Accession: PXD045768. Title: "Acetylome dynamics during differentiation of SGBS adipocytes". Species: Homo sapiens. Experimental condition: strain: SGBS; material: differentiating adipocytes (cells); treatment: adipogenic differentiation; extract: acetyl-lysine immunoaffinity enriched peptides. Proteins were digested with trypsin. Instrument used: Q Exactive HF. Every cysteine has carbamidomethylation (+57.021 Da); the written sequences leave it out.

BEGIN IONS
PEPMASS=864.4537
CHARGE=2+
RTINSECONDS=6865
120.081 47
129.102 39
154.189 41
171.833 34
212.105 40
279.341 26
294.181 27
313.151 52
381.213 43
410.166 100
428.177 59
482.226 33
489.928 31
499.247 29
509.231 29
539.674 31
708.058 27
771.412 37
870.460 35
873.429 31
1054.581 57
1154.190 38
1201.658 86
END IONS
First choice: DPNTVFALVNYISFK - very high
Mods: none
Theoretical neutral mass: 1726.8930 Da
Precursor error: -0.1 ppm
Explained intensity: 67%
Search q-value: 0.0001
Source protein: Alpha-1-antiproteinase (SERPINA1, P34955)
Protein positions: 199-213
Species: Bos taurus
Precursor neutral mass: 1726.893 Da
Termini: one end was not made by the enzyme
Fragment ions: 120.081 -> F immonium | 129.102 -> y(1)-18 | 212.105 -> int PN | 294.181 -> y(2) | 313.151 -> int PNT | 381.213 -> y(3) | 410.166 -> b(4)-18 | 428.177 -> b(4) | 509.231 -> b(5)-18 | 771.412 -> y(6) | 870.460 -> y(7) | 1054.581 -> y(9) | 1201.658 -> y(10)